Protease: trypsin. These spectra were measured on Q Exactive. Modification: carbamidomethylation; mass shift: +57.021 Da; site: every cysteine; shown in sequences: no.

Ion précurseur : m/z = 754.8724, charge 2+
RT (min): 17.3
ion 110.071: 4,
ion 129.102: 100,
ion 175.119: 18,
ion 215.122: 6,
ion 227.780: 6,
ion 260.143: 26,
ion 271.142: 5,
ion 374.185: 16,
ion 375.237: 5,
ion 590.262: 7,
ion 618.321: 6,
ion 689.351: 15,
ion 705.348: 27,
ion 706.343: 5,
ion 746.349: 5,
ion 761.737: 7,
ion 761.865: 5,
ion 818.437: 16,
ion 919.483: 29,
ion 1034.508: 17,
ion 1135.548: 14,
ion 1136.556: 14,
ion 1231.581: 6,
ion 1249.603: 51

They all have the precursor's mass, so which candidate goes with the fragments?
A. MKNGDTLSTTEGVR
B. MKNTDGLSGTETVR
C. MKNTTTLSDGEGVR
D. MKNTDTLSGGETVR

The answer is D, MKNTDTLSGGETVR. b and y ion matches: 6 for A, 10 for B, 7 for C and 13 for D.

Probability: 99%
Labelled peaks: y1 (175.119), y3 (375.237), y6 (618.321), y7 (705.348), y8 (818.437), y9 (919.483), y10 (1034.508), y11 (1135.548), y12 (1249.603), y13^2 (689.351), b2 (260.143), b3 (374.185), b5 (590.262), y12-H2O (1231.581), prec-NH3^2 (746.349), y11 M+1 (1136.556)